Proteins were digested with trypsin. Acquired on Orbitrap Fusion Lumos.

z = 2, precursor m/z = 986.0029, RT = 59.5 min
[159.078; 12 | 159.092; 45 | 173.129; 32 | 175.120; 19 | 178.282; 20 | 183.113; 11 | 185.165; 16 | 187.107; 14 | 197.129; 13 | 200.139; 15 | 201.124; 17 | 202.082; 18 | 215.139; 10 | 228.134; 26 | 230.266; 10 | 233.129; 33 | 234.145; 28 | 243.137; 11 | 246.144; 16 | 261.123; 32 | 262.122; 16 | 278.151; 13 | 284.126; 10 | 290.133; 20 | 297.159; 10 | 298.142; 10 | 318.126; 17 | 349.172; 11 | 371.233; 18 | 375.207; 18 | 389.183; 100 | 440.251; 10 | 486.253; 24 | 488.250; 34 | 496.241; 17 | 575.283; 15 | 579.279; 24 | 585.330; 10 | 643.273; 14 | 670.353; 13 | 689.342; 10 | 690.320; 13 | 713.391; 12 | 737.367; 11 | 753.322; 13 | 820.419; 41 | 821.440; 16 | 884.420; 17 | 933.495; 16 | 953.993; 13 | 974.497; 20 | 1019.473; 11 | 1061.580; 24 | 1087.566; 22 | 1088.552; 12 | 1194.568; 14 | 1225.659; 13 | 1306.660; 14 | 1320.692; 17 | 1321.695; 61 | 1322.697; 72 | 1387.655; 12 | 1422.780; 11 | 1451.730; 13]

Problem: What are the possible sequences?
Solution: KLEDVQNFILQM[Oxidation]FDSK
How sure: firm
Other possibilities: nothing close

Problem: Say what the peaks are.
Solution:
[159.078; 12 unknown | 159.092; 45 unknown | 173.129; 32 unknown | 175.120; 19 unknown | 178.282; 20 unknown | 183.113; 11 unknown | 185.165; 16 unknown | 187.107; 14 unknown | 197.129; 13 unknown | 200.139; 15 unknown | 201.124; 17 unknown | 202.082; 18 unknown | 215.139; 10 unknown | 228.134; 26 unknown | 230.266; 10 unknown | 233.129; 33 unknown | 234.145; 28 y2 | 243.137; 11 unknown | 246.144; 16 unknown | 261.123; 32 unknown | 262.122; 16 unknown | 278.151; 13 unknown | 284.126; 10 unknown | 290.133; 20 unknown | 297.159; 10 unknown | 298.142; 10 unknown | 318.126; 17 unknown | 349.172; 11 y3 | 371.233; 18 b3 | 375.207; 18 unknown | 389.183; 100 unknown | 440.251; 10 unknown | 486.253; 24 b4 | 488.250; 34 unknown | 496.241; 17 y4 | 575.283; 15 unknown | 579.279; 24 y5-64 | 585.330; 10 b5 | 643.273; 14 y5 | 670.353; 13 unknown | 689.342; 10 unknown | 690.320; 13 unknown | 713.391; 12 b6 | 737.367; 11 unknown | 753.322; 13 y6-18 | 820.419; 41 y7-64 | 821.440; 16 unknown | 884.420; 17 y7 | 933.495; 16 unknown | 953.993; 13 unknown | 974.497; 20 b8 | 1019.473; 11 unknown | 1061.580; 24 unknown | 1087.566; 22 b9 | 1088.552; 12 unknown | 1194.568; 14 unknown | 1225.659; 13 unknown | 1306.660; 14 unknown | 1320.692; 17 unknown | 1321.695; 61 unknown | 1322.697; 72 unknown | 1387.655; 12 unknown | 1422.780; 11 unknown | 1451.730; 13 unknown]

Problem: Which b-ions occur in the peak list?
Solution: b3, b4, b5, b6, b8 and b9.

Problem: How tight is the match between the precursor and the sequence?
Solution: Calculated m/z 985.9982 implies an error of +4.7 ppm.

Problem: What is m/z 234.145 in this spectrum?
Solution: The peak at m/z 234.145 is assigned to y2, which represents the last 2 residues (SK), charge 1+.